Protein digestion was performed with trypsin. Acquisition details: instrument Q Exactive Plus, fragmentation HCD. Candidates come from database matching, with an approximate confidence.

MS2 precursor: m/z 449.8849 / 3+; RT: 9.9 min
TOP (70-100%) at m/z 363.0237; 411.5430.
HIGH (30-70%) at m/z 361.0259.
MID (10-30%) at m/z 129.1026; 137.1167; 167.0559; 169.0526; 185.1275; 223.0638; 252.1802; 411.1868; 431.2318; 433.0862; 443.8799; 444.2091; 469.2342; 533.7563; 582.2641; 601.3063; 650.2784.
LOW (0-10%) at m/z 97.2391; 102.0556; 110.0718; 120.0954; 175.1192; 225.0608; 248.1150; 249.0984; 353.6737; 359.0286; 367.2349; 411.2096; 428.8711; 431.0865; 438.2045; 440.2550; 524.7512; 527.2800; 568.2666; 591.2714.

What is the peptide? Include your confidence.
DR[+10.0083]EER[+10.0083]DNVER[+10.0083] [98%]

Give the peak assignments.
{"185.13": "y(1)", "527.28": "y(4)", "469.23": "y(7)++", "533.76": "y(8)++", "411.54": "y(9)+++", "411.19": "b(3)", "353.67": "b(5)++", "582.26": "b(9)++", "524.75": "y(8)-H2O++", "443.88": "p-H2O+++", "444.21": "p-NH3+++", "102.06": "Imm-E"}